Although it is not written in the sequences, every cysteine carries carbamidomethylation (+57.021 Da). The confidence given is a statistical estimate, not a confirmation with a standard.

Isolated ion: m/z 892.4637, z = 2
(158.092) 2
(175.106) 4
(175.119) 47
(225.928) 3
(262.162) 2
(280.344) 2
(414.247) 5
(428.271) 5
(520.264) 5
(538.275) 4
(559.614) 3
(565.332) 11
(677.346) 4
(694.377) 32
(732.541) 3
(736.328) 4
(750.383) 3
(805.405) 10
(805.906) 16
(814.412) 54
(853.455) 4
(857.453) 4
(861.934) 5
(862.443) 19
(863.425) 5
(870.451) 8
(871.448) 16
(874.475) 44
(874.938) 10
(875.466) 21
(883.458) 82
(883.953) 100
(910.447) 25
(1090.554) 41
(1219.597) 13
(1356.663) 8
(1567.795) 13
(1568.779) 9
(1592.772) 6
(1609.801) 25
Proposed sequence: RKEVVFDTDEHPRR
Probability correct: 99%
Mods: none; Calculated mass: 1782.9125 Da; Precursor mass error: +0.2 ppm; Cleavages seen: 7 of 13; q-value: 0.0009; Organism: Pseudoramibacter alactolyticus; Order taken from the database: K2-E3, V4-D7, T8-D9, P12-R13
Fragment matches:
- y1, 175.119
- y3, 428.271
- y4, 565.332
- y5, 694.377
- y7, 910.447
- y13^2, 814.412
- b3, 414.247
- b7, 874.475
- b9, 1090.554
- b10, 1219.597
- b11, 1356.663
- b13, 1609.801
- b13^2, 805.405
- y1-NH3, 158.092
- y5-NH3, 677.346
- y13-NH3^2, 805.906
- b7-NH3, 857.453
- b13-NH3, 1592.772
- p-H2O^2, 883.458
- p-NH3^2, 883.953
- int(EHPR), 520.264

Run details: Species in the dataset: Anaerostipes caccae and Pseudoramibacter alactolyticus. Sample details: material: cells; time: mid-exponential phase. Digestion: trypsin. Mass spectrometer Q Exactive, fragmentation HCD.